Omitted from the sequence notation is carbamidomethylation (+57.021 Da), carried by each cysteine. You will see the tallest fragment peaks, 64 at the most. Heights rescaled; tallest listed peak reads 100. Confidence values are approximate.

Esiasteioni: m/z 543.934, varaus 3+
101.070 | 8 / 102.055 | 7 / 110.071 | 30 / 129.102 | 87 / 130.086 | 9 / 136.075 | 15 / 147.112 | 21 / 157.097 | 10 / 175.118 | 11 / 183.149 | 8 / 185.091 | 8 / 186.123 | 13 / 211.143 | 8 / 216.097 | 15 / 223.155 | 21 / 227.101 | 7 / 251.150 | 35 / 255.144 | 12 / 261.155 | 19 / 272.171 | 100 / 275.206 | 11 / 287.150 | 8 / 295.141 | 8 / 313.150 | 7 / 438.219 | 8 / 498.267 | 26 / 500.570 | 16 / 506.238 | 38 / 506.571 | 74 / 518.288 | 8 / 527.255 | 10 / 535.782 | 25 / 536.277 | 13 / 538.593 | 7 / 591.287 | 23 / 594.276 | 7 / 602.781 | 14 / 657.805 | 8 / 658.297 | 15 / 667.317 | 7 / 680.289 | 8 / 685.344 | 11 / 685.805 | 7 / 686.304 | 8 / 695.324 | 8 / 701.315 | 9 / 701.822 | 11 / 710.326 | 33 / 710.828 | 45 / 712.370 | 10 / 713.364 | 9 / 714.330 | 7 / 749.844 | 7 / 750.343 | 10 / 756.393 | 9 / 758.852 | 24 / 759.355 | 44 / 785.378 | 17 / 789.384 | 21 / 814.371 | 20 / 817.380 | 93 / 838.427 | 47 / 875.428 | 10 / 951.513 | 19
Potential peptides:
  IPSQAQ[+0.9840]EYGHKENK - 0.95
Modified residues: deamidation on Q6; Theoretical neutral mass: 1628.7794 Da; Share of listed intensity explained: 41%; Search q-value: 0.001; Protein: Semenogelin-2 (SEMG2, Q02383); Residues: 392-405; Neutral mass: 1628.780 Da
Explained peaks: 147.112 (y1), 261.155 (y2), 518.288 (y4), 712.370 (y6), 875.428 (y7), 438.219 (y7++), 602.781 (y10++), 710.326 (y12++), 758.852 (y13++), 506.238 (y13+++), 211.143 (b2), 129.102 (y1-H2O), 130.086 (y1-NH3), 657.805 (y11-H2O++), 658.297 (y11-NH3++), 701.315 (y12-H2O++), 749.844 (y13-H2O++), 750.343 (y13-NH3++), 183.149 (a2), 295.141 (int PSQ-H2O), 313.150 (int PSQ), 101.070 (immonium Q), 102.055 (immonium E), 110.071 (immonium H), 136.075 (immonium Y), 701.822 (y12-H2O++ isotope), 710.828 (y12++ isotope), 759.355 (y13++ isotope)

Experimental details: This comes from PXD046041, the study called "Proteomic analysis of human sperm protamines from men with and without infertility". The sample derives from Homo sapiens. For digestion, trypsin was used. Note that the instrument was Orbitrap Fusion Lumos.